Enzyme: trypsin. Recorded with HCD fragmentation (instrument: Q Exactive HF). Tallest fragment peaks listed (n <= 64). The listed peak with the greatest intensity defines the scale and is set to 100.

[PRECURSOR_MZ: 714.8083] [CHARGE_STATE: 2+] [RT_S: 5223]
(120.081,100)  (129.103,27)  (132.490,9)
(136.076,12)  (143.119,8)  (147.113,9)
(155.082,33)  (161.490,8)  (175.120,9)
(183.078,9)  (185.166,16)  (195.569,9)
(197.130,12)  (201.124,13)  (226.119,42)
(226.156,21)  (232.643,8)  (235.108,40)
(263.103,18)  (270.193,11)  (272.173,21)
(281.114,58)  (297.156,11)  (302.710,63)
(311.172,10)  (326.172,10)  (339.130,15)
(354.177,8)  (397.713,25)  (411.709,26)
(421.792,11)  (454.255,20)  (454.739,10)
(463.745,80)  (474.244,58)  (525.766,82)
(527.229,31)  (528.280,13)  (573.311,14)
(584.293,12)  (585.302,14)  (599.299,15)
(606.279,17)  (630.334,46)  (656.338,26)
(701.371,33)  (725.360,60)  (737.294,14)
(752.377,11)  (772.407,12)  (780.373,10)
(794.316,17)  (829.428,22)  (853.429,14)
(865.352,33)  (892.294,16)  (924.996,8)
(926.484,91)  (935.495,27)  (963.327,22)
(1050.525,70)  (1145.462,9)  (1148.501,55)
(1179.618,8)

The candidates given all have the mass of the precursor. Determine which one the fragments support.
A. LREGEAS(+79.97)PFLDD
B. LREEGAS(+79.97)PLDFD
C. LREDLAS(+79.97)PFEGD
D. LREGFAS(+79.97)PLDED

B, sequence LREEGAS(+79.97)PLDFD. Match counts for b and y ions: 4 for A, 7 for B, 1 for C and 1 for D.

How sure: firm, 99%
Fragment annotation:
- 120.08: imm F
- 525.77: b10-H3PO4^2
- 1050.53: b10-H3PO4
- 725.36: b7-H3PO4
- 281.11: y2
- 1148.50: b10
- 935.50: b9-H3PO4
- 656.34: b6
- 411.71: b8-H3PO4^2
- 263.10: y2-H2O
- 606.28: y5
- 599.30: b11-H3PO4^2
- 585.30: b5
- 528.28: b4
- 270.19: b2
- 326.17: int(PLD)